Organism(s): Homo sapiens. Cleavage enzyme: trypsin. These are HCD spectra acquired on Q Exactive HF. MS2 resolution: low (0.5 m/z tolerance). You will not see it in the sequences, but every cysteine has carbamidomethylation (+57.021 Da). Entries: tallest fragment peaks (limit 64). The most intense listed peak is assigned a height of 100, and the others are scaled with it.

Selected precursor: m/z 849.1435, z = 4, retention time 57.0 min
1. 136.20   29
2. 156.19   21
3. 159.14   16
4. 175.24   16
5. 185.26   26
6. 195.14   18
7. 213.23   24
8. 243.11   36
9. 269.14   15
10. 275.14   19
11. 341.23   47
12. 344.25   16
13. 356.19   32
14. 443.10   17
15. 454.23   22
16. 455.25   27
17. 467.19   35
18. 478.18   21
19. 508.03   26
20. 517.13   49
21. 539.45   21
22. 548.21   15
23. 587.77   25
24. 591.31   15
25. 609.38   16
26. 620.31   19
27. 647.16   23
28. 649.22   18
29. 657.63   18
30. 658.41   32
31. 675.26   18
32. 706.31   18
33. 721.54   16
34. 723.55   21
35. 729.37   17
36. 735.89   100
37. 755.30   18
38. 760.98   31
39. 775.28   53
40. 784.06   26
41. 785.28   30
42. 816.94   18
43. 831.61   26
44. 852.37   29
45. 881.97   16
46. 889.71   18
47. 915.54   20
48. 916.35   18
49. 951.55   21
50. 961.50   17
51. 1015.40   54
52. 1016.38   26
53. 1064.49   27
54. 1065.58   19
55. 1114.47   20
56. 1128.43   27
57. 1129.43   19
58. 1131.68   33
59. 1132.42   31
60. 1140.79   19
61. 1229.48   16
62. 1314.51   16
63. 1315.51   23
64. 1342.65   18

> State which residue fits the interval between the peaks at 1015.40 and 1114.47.
Observed difference: 99.07. Matching residue: valine (V). Residue mass: 99.07.

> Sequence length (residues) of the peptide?
29 residues.

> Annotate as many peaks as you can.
{"y3": 341.23, "y4": 478.18, "y6": 723.55, "y7": 852.37, "y8": 1015.40, "y9": 1114.47, "y10": 1229.48, "y11": 1342.65, "y20^2": 1132.42, "b7^2": 467.19, "b14^2": 784.06, "b17^3": 647.16, "b20^2": 1140.79, "b20^3": 760.98, "b27^3": 1064.49, "b4-H2O": 454.23, "b4-NH3": 455.25, "b6-NH3": 729.37, "b12-H2O": 1314.51, "b15-H2O^2": 831.61, "b5-H2O or y5-H2O": 591.31, "y5 or b5": 609.38, "y6-NH3 or b13-H2O^2": 706.31, "b9 or b20-H2O^2": 1131.68, "imm Y": 136.20, "imm W": 159.14, "y8 iso1": 1016.38}

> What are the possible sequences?
1. QEVDHHWQASGGPHIVCILDVYENMHHGK [99%]